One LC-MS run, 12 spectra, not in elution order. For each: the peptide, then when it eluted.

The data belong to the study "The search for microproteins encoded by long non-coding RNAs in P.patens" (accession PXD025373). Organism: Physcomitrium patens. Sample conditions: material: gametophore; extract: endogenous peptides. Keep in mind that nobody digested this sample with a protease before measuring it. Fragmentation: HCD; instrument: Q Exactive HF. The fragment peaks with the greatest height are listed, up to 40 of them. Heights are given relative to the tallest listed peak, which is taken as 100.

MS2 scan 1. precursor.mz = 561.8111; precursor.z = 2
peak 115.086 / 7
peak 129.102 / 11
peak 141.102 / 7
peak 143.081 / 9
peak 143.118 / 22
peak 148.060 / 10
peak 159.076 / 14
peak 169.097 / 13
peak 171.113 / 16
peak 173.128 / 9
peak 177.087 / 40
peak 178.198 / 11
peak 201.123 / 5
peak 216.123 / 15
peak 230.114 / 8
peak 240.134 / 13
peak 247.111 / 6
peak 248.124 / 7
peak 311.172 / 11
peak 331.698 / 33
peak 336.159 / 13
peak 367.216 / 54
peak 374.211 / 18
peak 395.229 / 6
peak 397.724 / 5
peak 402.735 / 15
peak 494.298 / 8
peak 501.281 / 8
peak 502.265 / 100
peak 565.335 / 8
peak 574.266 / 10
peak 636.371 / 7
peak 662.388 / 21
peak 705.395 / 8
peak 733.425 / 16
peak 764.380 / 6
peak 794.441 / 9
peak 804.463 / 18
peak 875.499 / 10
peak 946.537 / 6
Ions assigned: 177.09 is y2 | 248.12 is y3 | 143.08 is b2 | 240.13 is b3 | 311.17 is b4 | 705.40 is b8 | 804.46 is b9 | 875.50 is b10 | 946.54 is b11 | 159.08 is y2-H2O | 230.11 is y3-H2O | 794.44 is y9-H2O | 115.09 is a2 | 395.23 is internal PTPV | 494.30 is internal PTPVV | 565.34 is internal PTPVVA
Proposed sequence: AAPAPTPVVAASA 0.99
Recorded at 31.2 min

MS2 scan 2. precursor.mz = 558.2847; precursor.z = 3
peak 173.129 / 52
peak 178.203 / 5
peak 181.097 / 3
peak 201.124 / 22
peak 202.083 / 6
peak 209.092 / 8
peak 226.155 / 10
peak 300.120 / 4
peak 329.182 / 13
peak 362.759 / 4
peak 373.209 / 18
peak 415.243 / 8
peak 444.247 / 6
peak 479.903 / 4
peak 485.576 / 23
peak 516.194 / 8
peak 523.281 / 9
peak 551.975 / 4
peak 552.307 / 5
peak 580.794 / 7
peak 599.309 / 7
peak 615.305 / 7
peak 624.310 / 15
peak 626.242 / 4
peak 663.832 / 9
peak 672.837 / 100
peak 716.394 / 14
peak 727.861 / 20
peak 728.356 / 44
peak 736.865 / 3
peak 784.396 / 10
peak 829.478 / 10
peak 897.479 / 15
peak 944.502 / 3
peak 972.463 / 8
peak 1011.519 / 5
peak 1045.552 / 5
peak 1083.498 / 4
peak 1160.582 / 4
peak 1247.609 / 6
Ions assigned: 373.21 is y3 | 444.25 is y4 | 716.39 is y7 | 829.48 is y8 | 415.24 is y8++ | 944.50 is y9 | 1045.55 is y10 | 523.28 is y10++ | 1160.58 is y11 | 580.79 is y11++ | 1247.61 is y12 | 624.31 is y12++ | 672.84 is y13++ | 736.87 is y14++ | 201.12 is b2 | 329.18 is b3 | 615.31 is b12++ | 663.83 is y13-H2O++ | 727.86 is y14-H2O++ | 728.36 is y14-NH3++ | 784.40 is y15-H2O++ | 1083.50 is b11-H2O | 173.13 is a2 | 226.16 is internal PK | 300.12 is internal PSD | 516.19 is internal PSDTD
Proposed sequence: SIQPSDTDLGSKAPKE 0.99
Recorded at 21.1 min

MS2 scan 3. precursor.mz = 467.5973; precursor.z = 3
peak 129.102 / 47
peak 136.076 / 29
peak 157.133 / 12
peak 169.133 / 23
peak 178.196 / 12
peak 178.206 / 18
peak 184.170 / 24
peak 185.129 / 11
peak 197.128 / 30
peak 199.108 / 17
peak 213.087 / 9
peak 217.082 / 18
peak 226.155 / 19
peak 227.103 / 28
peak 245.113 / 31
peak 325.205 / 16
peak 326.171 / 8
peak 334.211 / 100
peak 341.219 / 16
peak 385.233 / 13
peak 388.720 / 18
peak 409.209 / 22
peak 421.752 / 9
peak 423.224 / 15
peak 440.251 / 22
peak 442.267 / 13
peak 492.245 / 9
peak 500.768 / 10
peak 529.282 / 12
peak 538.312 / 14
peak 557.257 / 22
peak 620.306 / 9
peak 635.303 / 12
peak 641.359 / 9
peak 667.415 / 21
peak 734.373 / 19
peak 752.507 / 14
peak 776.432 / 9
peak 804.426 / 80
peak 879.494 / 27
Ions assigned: 341.22 is y3 | 442.27 is y4 | 667.42 is y6 | 334.21 is y6++ | 879.49 is y8 | 440.25 is y8++ | 538.31 is y10++ | 197.13 is b2 | 326.17 is b3 | 423.22 is b4 | 734.37 is b7 | 129.10 is y1-H2O | 226.16 is y2-H2O | 325.21 is y6-H2O++ | 169.13 is a2 | 409.21 is internal PVPD | 635.30 is internal PEPVPD
Proposed sequence: VPEPVPDPKTPPK 0.99
Recorded at 19.3 min

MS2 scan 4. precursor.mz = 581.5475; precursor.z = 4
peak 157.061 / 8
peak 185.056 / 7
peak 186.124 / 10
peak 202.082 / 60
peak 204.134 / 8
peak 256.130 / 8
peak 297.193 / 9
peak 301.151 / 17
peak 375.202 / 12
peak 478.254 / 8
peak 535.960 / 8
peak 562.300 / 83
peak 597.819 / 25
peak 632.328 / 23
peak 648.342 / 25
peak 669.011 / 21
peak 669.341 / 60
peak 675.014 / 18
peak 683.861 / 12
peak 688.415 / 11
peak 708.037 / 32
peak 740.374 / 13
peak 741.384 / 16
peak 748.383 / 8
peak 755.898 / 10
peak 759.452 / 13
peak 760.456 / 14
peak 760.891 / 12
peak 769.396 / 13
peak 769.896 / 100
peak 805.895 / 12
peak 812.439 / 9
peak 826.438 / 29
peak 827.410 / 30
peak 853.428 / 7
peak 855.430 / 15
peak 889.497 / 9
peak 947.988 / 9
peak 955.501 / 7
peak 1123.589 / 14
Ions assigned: 204.13 is y2 | 669.34 is y7 | 740.37 is y8 | 827.41 is y9 | 955.50 is y10 | 478.25 is y10++ | 1123.59 is y12 | 562.30 is y12++ | 375.20 is y12+++ | 597.82 is y13++ | 648.34 is y14++ | 683.86 is y15++ | 748.38 is y16++ | 805.90 is y17++ | 855.43 is y18++ | 947.99 is y20++ | 632.33 is y20+++ | 675.01 is y21+++ | 708.04 is y22+++ | 202.08 is b2 | 301.15 is b3 | 186.12 is y2-H2O | 185.06 is b2-NH3 | 297.19 is internal PAK
Proposed sequence: SNVQGKVDEATAPAKSAGGGFFGK 0.99
Recorded at 35.6 min

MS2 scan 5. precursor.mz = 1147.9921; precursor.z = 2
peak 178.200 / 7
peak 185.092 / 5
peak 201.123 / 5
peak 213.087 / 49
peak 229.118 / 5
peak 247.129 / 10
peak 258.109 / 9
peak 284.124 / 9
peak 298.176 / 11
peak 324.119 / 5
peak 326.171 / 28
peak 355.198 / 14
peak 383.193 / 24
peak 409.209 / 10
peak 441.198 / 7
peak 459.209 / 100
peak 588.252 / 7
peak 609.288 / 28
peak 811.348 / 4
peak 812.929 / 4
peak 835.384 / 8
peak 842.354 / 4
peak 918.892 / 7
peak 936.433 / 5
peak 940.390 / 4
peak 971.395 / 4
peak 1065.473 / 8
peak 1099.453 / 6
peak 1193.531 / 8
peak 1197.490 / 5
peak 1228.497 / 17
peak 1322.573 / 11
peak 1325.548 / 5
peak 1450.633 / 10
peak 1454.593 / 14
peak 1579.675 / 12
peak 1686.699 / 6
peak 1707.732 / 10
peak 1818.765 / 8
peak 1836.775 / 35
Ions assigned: 247.13 is y2 | 459.21 is y4 | 588.25 is y5 | 1686.70 is y14 | 284.12 is b3 | 383.19 is b4 | 609.29 is b6 | 835.38 is b8 | 936.43 is b9 | 1065.47 is b10 | 1193.53 is b11 | 1322.57 is b12 | 1450.63 is b13 | 1579.68 is b14 | 1707.73 is b15 | 1836.78 is b16 | 229.12 is y2-H2O | 441.20 is y4-H2O | 1818.77 is b16-H2O | 355.20 is a4 | 185.09 is internal PD-CO | 213.09 is internal PD | 258.11 is internal EQ | 326.17 is internal VPE | 409.21 is internal PDVP
Proposed sequence: APDVPEPETEQEQEQEPDID 0.99
Recorded at 40.7 min

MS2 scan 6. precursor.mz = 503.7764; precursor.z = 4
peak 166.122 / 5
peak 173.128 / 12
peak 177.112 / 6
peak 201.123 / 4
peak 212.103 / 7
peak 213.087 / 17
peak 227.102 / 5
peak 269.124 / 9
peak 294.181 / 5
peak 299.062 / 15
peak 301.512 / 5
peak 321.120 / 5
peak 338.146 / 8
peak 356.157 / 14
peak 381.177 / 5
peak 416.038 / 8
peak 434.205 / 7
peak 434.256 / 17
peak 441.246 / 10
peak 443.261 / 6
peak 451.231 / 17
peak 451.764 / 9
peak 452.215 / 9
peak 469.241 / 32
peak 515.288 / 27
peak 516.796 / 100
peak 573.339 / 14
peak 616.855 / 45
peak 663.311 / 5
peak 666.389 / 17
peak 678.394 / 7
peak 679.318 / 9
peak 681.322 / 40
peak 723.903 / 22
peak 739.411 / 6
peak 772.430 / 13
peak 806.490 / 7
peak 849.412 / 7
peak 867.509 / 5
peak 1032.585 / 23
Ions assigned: 294.18 is y2 | 678.39 is y6 | 806.49 is y7 | 1032.59 is y9 | 516.80 is y9++ | 573.34 is y10++ | 616.86 is y11++ | 666.39 is y12++ | 723.90 is y13++ | 772.43 is y14++ | 515.29 is y14+++ | 212.10 is b2 | 269.12 is b3 | 356.16 is b4 | 469.24 is b5 | 681.32 is b7 | 338.15 is b4-H2O | 451.23 is b5-H2O | 452.22 is b5-NH3 | 663.31 is b7-H2O | 849.41 is b9-H2O | 441.25 is a5 | 173.13 is internal SL-CO | 201.12 is internal SL | 213.09 is internal PD | 227.10 is internal PE
Proposed sequence: PNGSLPDVSLPEKKAGQKF 0.99
Recorded at 39.3 min

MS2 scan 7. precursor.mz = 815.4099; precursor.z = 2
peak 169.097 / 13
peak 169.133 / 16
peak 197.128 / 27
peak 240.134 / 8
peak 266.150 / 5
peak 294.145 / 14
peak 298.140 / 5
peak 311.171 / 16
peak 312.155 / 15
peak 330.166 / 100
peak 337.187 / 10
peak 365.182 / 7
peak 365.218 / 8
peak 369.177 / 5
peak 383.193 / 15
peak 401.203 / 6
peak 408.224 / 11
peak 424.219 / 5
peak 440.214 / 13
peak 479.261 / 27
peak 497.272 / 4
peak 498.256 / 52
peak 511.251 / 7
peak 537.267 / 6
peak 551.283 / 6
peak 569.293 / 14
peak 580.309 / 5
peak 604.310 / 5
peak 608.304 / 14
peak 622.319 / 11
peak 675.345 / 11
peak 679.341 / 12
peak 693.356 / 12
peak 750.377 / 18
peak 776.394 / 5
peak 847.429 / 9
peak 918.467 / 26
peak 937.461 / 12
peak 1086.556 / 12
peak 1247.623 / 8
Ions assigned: 551.28 is y5 | 622.32 is y6 | 197.13 is b2 | 311.17 is b3 | 408.22 is b4 | 537.27 is b5 | 608.30 is b6 | 679.34 is b7 | 604.31 is y6-H2O | 294.15 is b3-NH3 | 169.13 is a2 | 580.31 is a6 | 298.14 is internal PEA | 312.16 is internal LSE-H2O | 330.17 is internal LSE | 369.18 is internal PEAA | 401.20 is internal ALSE | 569.29 is internal PEAALS
Proposed sequence: VPNPEAALSEATGFVQ 0.99
Recorded at 42.5 min

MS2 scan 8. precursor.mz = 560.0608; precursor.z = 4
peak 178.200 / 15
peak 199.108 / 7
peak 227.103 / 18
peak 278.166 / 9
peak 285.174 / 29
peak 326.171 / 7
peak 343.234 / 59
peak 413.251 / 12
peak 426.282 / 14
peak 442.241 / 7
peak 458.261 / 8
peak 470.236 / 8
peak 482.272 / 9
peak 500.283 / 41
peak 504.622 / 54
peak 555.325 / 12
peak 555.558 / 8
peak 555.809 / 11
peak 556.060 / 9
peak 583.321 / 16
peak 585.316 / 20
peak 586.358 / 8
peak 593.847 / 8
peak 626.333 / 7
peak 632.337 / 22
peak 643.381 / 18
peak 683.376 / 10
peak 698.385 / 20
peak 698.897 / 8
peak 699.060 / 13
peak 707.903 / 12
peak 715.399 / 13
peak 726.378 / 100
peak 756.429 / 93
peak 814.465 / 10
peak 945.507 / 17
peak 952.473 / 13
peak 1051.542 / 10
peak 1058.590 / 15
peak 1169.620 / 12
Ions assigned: 343.23 is y3 | 458.26 is y4 | 586.36 is y5 | 715.40 is y6 | 814.47 is y7 | 945.51 is y8 | 1058.59 is y9 | 593.85 is y10++ | 643.38 is y11++ | 707.90 is y12++ | 756.43 is y13++ | 504.62 is y13+++ | 413.25 is b3 | 500.28 is b4 | 726.38 is b6 | 952.47 is b8 | 1051.54 is b9 | 632.34 is b16+++ | 698.90 is y12-H2O++ | 482.27 is b4-H2O | 698.39 is a6 | 555.56 is prec-H2O++++ | 555.81 is prec-NH3++++ | 199.11 is internal PE-CO | 227.10 is internal PE | 326.17 is internal PEV | 470.24 is internal RSPE | 556.06 is prec-NH3++++ isotope
Proposed sequence: [Acetyl]-TIRSPEPEVKIMVEKDPVK 0.99
Recorded at 46.0 min

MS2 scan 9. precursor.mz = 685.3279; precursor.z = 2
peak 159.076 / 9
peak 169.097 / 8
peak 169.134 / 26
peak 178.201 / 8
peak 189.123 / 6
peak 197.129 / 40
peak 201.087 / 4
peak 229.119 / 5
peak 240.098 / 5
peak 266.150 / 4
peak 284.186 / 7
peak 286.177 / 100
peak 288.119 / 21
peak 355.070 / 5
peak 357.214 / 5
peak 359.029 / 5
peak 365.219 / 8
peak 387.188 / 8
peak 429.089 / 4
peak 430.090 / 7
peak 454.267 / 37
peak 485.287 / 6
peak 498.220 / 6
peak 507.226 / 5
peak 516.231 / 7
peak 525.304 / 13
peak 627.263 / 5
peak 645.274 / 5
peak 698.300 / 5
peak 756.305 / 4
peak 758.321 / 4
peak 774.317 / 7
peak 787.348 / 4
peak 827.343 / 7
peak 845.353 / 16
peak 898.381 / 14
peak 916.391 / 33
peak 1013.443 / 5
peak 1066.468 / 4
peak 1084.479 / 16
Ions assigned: 189.12 is y2 | 286.18 is y3 | 357.21 is y4 | 454.27 is y5 | 525.30 is y6 | 159.08 is b2 | 288.12 is b3 | 387.19 is b4 | 516.23 is b5 | 645.27 is b6 | 774.32 is b7 | 845.35 is b8 | 916.39 is b9 | 1013.44 is b10 | 1084.48 is b11 | 498.22 is b5-H2O | 627.26 is b6-H2O | 756.31 is b7-H2O | 827.34 is b8-H2O | 898.38 is b9-H2O | 1066.47 is b11-H2O | 169.10 is internal AP | 169.13 is internal PV-CO | 197.13 is internal PV | 201.09 is internal AE | 229.12 is internal EV | 266.15 is internal PAP | 365.22 is internal PAPV
Proposed sequence: SAEVEEEAAPAPVA 0.99
Recorded at 29.8 min

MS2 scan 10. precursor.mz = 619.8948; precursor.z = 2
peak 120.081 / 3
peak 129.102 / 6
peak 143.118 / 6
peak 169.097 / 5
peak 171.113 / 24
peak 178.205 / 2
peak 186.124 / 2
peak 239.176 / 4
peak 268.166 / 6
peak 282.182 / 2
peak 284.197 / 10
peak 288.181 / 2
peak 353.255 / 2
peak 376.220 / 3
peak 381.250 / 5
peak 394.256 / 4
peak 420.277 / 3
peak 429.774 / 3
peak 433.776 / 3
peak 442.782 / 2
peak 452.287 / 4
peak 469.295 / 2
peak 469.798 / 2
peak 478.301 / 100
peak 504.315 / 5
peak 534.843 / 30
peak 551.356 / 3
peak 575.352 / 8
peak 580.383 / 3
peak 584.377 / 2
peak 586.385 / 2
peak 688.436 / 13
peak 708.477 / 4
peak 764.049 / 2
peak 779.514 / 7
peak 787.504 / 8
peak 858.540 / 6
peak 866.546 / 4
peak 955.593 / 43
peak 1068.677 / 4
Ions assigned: 376.22 is y4 | 504.32 is y5 | 575.35 is y6 | 288.18 is y6++ | 688.44 is y7 | 787.50 is y8 | 394.26 is y8++ | 858.54 is y9 | 429.77 is y9++ | 955.59 is y10 | 478.30 is y10++ | 1068.68 is y11 | 534.84 is y11++ | 584.38 is y12++ | 171.11 is b2 | 284.20 is b3 | 381.25 is b4 | 452.29 is b5 | 551.36 is b6 | 469.30 is y10-H2O++ | 143.12 is a2 | 353.26 is a4 | 169.10 is internal PA | 268.17 is internal PAV | 282.18 is internal LPA | 580.38 is internal PAVIAK | 469.80 is y10-H2O++ isotope
Proposed sequence: AVLPAVIAKKASA 0.99
Recorded at 34.3 min

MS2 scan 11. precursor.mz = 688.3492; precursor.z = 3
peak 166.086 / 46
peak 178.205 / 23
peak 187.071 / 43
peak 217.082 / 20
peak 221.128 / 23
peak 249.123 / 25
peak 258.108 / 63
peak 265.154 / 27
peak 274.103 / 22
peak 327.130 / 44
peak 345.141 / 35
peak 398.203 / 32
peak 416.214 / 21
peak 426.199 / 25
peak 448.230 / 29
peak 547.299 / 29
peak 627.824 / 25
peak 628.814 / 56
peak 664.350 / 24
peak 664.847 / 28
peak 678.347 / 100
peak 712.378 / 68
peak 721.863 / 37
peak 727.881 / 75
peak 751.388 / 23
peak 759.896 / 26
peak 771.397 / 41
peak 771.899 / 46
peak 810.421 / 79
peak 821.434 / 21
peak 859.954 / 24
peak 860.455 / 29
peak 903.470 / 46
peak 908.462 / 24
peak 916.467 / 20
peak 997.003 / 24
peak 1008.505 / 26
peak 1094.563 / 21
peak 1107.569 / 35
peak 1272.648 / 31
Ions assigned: 166.09 is y1 | 265.15 is y2 | 712.38 is y6 | 916.47 is y8 | 1272.65 is y11 | 759.90 is y13++ | 810.42 is y14++ | 859.95 is y15++ | 903.47 is y16++ | 258.11 is b3 | 345.14 is b4 | 751.39 is y13-NH3++ | 327.13 is b4-H2O | 426.20 is b5-H2O | 274.10 is internal GES | 448.23 is internal PHNV | 547.30 is internal PHNVV | 860.46 is y15++ isotope
Proposed sequence: AGESVTFVNNKGFPHNVVF 0.99
Recorded at 58.9 min

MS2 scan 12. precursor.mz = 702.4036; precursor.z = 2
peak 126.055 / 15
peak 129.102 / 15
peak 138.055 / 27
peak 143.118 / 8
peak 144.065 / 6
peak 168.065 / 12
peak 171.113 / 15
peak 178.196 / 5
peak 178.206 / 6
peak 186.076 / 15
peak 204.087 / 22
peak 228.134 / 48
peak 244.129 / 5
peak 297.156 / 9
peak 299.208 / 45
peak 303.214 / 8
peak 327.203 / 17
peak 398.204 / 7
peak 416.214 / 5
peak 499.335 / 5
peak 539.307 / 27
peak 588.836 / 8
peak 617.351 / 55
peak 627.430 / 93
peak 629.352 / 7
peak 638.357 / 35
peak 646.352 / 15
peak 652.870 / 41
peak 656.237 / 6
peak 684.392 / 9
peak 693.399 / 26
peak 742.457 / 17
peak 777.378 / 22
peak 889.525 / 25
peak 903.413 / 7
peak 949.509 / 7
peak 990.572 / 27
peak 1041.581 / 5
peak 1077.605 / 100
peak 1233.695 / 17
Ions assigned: 303.21 is y2 | 627.43 is y5 | 742.46 is y6 | 889.53 is y7 | 990.57 is y8 | 1077.61 is y9 | 539.31 is y9++ | 588.84 is y10++ | 1233.70 is y11 | 617.35 is y11++ | 652.87 is y12++ | 171.11 is b2 | 228.13 is b3 | 327.20 is b4 | 777.38 is b8 | 629.35 is b12++ | 129.10 is y1-H2O | 143.12 is a2 | 299.21 is a4 | 693.40 is prec-H2O++ | 244.13 is internal GVS
Proposed sequence: VAGVSTFDPVKRK 0.99
Recorded at 24.6 min